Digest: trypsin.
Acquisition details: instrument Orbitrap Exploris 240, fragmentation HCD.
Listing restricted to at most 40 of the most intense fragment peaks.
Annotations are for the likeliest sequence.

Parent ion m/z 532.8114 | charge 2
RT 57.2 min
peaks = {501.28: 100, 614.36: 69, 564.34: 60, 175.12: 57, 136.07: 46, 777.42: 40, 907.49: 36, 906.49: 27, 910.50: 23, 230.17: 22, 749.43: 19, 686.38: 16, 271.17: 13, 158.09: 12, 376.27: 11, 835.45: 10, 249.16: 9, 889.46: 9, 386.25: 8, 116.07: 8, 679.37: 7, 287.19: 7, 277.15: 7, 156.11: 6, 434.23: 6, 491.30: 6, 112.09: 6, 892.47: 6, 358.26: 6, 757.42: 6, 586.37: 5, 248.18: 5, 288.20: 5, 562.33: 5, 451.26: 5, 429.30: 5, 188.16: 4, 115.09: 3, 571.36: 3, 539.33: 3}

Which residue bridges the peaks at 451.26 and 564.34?
gap=113.08; residue=leucine or isoleucine (L/I); residue mass=113.08

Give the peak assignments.
y_1 +R = 175.12 | y_2 +L = 288.20 | y_3 +Y = 451.26 | y_4 +L = 564.34 | y_5 +D = 679.37 | b_1 +[+229.1629]-G = 287.19 | b_2 +V = 386.25 | b_3 +D = 501.28 | b_4 +L = 614.36 | b_5 +Y = 777.42 | y_1-NH3 = 158.09 | y_2-NH3 = 271.17 | y_3-NH3 = 434.23 | a_2 = 358.26 | a_4 = 586.37 | a_5 = 749.43 | internal-LY-CO = 249.16 | internal-LY = 277.15 | immonium R-NH3 = 112.09 | immonium Y = 136.07 | cleaved tag = 230.17

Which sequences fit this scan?
[+229.1629]-GVDLYLR
Estimated confidence: 0.99

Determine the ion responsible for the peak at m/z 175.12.
The ion at m/z 175.12 is y_1, corresponding to the last residue (R), charge 1+.